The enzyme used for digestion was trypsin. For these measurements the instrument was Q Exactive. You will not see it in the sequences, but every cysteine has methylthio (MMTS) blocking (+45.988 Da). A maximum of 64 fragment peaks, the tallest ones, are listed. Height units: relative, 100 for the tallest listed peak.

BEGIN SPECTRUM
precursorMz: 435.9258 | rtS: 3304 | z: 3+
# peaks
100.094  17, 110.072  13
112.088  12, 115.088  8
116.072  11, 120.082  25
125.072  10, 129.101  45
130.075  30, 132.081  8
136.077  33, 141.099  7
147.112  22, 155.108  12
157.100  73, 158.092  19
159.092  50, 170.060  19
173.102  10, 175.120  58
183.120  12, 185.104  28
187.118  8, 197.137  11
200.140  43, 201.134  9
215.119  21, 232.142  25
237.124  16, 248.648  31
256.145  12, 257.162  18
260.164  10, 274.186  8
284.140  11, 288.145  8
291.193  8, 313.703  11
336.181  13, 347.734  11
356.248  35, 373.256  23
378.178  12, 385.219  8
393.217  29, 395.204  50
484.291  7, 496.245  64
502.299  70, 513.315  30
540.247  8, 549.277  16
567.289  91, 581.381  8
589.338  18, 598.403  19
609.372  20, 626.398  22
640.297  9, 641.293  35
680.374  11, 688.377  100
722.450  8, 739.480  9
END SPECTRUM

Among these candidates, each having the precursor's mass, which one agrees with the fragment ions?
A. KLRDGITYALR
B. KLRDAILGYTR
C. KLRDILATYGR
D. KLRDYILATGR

C, peptide KLRDILATYGR. b and y ions that find a matching peak: 4 for A, 5 for B, 11 for C and 5 for D.

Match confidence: 0.99
Annotation: {"R-NH3 immonium": 112.088, "Y immonium": 136.077, "y1-NH3+": 158.092, "y1+": 175.120, "y2+": 232.142, "b4-NH3++": 248.648, "b4++": 257.162, "b5++": 313.703, "y3-NH3+": 378.178, "internal LRD": 385.219, "y3+": 395.204, "b4+": 513.315, "y5-H2O+": 549.277, "y5+": 567.289, "y10++": 589.338, "a5+": 598.403, "b5-NH3+": 609.372, "b5+": 626.398, "y6+": 680.374, "b6-NH3+": 722.450, "b6+": 739.480}